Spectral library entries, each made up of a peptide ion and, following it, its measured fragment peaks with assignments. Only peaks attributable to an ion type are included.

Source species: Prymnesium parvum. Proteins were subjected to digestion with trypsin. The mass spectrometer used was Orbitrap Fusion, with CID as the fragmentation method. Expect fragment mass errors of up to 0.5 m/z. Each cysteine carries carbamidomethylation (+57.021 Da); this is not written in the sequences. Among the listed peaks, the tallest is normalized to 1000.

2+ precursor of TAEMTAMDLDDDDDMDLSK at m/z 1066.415
462.29 / 200 "y4"
587.25 / 169 "b6-H2O"
605.24 / 163 "b6"
708.25 / 173 "y6"
823.43 / 120 "y7"
851.46 / 129 "b8"
938.39 / 167 "y8"
964.46 / 236 "b9"
1053.45 / 290 "y9"
1057.38 / 147 "p-H2O²⁺"
1168.43 / 820 "y10"
1281.48 / 472 "y11"
1396.49 / 1000 "y12"
1527.58 / 874 "y13"
1539.68 / 95 "b14"
1598.60 / 344 "y14"
1785.72 / 114 "b16"
1898.77 / 155 "b17"
Probability correct: 99%